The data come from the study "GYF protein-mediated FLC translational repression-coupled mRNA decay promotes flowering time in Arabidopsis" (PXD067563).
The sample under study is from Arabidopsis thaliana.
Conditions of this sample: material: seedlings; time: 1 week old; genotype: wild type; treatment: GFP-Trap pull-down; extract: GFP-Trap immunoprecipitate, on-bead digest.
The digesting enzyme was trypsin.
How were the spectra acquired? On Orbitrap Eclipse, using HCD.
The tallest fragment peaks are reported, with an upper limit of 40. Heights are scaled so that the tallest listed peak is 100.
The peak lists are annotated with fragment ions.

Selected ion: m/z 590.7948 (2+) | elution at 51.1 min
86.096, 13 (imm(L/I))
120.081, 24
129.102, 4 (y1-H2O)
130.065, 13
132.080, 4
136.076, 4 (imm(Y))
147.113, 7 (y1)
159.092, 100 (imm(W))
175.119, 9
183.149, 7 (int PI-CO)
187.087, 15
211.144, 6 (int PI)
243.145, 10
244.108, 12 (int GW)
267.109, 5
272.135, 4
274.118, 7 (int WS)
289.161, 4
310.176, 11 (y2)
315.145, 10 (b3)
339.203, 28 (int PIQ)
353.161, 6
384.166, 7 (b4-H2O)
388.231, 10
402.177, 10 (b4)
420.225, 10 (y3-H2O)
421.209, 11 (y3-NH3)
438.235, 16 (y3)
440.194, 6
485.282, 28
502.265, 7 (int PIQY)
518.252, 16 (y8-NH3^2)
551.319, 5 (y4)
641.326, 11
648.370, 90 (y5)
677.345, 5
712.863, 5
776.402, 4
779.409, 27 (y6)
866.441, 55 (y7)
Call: AGWSMPIQYK (prob. 0.99)
Elemental formula: C55H81N13O14S
Monoisotopic mass: 1179.5747 Da
Share of listed intensity explained: 74%
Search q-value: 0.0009